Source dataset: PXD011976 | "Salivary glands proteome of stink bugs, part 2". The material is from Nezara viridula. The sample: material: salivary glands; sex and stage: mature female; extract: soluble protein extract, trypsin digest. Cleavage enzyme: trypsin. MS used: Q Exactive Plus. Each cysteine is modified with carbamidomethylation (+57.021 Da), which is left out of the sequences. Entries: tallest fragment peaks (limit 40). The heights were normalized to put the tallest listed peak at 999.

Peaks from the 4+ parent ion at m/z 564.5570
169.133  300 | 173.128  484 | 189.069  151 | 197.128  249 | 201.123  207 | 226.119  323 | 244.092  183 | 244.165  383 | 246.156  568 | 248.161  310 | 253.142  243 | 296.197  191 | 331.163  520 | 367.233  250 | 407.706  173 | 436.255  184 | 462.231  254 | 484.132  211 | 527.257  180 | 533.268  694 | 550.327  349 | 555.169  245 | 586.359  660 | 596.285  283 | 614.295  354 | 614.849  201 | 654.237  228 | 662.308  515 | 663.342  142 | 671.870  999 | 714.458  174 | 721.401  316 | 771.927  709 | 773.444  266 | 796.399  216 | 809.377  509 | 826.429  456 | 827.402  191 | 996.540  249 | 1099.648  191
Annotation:
248.16: y2 +TK
586.36: y5 +PQI
714.46: y6 +K
1099.65: y10
550.33: y10^2
614.85: y11^2 +E
671.87: y12^2 +N
721.40: y13^2 +V
771.93: y14^2 +T
197.13: b2 +PV
296.20: b3 +V
367.23: b4 +A
614.30: b6 +CS
596.29: b6-18
796.40: b8-18
826.43: b16-18^2
169.13: a2
173.13: int. VT-28
201.12: int. VT
226.12: int. PQ
244.09: int. NE
First choice: PVVACSVTVNEGSQLKPQITK (confidence 0.99)
Modified residues: only the fixed ones | Chemical formula: C97H167N27O32S | Mass error: -0.1 ppm | Share of listed intensity explained: 56% | Bond coverage: 12 of 20 | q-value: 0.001 | Species: Nezara viridula | Precursor neutral mass: 2254.199 Da | Order not fixed by the main ion series: P1-V2, C5-S6, G12-L15, P17-I19, T20-K21